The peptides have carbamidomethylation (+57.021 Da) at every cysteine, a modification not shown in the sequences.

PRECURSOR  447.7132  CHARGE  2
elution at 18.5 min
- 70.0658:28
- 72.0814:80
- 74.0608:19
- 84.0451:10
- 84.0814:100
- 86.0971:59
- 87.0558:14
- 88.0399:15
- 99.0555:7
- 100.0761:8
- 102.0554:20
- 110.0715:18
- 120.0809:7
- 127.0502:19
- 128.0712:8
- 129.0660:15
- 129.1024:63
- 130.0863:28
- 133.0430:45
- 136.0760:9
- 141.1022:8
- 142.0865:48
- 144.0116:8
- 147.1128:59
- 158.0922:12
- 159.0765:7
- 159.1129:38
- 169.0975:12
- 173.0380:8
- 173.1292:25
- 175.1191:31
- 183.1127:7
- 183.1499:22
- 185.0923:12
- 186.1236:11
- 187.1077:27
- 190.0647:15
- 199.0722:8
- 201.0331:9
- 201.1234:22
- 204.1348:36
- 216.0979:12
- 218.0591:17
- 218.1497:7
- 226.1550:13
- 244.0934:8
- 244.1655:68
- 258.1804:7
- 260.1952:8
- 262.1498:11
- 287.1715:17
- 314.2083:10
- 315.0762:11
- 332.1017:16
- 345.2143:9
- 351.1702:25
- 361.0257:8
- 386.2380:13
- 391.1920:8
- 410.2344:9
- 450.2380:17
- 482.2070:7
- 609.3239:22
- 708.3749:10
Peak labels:
ion	m/z
y_1	147.1128
y_2	204.1348
y_3	351.1702
y_4	450.2380
b_2	218.0591
b_3	332.1017
y_1-H2O	129.1024
y_1-NH3	130.0863
y_2-H2O	186.1236
y_2-NH3	187.1077
y_3-CH4SO	287.1715
y_4-CH4SO	386.2380
b_3-NH3	315.0762
a_1	133.0430
a_2	190.0647
V immonium	72.0814
K-NH3 immonium	84.0814
L/I immonium	86.0971
N immonium	87.0558
Peptide call: CGNLVM[+15.9949]GK
Confidence: very strong, 99%
Mods: oxidation on M6; Chemical formula: C35H63N11O12S2; Theoretical neutral mass: 893.4099 Da; Precursor mass error: +2.2 ppm; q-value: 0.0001; Measured neutral mass: 893.412 Da; Order not fixed by the main ion series: C1-G2

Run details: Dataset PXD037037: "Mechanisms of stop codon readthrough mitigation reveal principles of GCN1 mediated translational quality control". Species in the dataset: Caenorhabditis elegans and Homo sapiens. Digestion was done with trypsin. Instrument used: Q Exactive HF. Fragmentation used: HCD.